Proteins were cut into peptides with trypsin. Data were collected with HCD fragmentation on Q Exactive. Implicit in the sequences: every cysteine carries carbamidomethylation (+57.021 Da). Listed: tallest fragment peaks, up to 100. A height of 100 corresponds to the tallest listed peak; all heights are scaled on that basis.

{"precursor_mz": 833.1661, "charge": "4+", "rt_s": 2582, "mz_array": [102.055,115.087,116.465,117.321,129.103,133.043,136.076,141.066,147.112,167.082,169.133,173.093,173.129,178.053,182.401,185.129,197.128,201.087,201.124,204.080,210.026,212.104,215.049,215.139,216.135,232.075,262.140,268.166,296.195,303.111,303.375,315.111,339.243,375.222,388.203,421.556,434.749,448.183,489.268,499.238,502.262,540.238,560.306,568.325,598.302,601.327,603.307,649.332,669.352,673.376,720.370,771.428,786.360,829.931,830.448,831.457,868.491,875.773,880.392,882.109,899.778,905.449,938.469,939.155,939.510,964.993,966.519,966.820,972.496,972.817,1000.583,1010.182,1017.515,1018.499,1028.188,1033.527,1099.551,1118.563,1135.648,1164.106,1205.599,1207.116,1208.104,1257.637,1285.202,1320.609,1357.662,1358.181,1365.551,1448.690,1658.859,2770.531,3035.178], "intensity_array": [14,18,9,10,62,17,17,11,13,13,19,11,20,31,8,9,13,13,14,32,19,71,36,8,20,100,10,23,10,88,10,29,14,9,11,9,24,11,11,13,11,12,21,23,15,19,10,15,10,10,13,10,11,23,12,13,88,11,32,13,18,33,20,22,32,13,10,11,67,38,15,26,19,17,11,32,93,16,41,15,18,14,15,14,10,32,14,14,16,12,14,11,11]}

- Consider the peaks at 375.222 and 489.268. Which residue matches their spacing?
  With a residue mass of 114.043, asparagine (N) matches the gap of 114.046.

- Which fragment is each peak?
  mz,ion
102.06,E immonium
129.10,y1-H2O
133.04,C(cam) immonium
147.11,y1
204.08,a2
232.08,b2
262.14,y2
303.11,b3
375.22,y3
489.27,y4
499.24,b5-H2O
540.24,internal-PGDAQA
560.31,y5
598.30,b6-H2O
603.31,y12^2
673.38,y6
829.93,y16^2
831.46,y8
905.45,y27^3
938.47,y28^3
964.99,y19^2
1017.52,y10
1033.53,y31^3
1099.55,y22^2
1118.56,y11
1205.60,y12
1207.12,y24^2
1257.64,y25^2
1320.61,y13
1357.66,y27^2
1658.86,y16

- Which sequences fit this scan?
  - ACALTVAETSKPGDAQAPLKDSTGEASIANLDK - 0.99

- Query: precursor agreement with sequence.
  By calculation the m/z is 833.1687, which means an error of -3.1 ppm.